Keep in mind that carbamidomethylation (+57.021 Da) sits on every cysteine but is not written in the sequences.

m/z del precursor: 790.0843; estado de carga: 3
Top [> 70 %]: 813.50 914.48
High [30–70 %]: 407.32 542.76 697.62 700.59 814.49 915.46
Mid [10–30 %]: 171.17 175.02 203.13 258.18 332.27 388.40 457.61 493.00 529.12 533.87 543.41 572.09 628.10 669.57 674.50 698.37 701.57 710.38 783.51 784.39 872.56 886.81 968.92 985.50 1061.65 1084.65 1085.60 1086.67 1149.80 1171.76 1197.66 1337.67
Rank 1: MVAITHMSNVLGTVTPAEEIVR 0.90
Mass error: +0.9 ppm; Intensity explained: 61%; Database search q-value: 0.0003; Stretches of unproven order: M1-M7, S8-N9, T13-V14, P16-V21
Peak labels:
175.02 y1 +R
813.50 y7
407.32 y7^2
914.48 y8 +T
1171.76 y11 +GTV
784.39 b7
985.50 b9 +SN
1084.65 b10 +V
542.76 b10^2
1197.66 b11 +L
628.10 b12^2 +G
698.37 y6-H2O
1337.67 b13-H2O
669.57 b13-H2O^2
203.13 a2
814.49 y7 13C
915.46 y8 13C
1085.60 b10 13C

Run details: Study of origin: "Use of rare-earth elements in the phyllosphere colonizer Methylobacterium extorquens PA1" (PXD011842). The sample is from Methylorubrum extorquens PA1. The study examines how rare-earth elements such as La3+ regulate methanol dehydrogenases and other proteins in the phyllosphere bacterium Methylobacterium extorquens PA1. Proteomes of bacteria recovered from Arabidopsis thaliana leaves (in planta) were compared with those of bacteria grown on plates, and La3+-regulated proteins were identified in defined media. Peptides were generated by digestion with trypsin. Spectra were recorded on Orbitrap Fusion using HCD fragmentation. Low-resolution MS/MS; allow 0.5 m/z on fragment masses.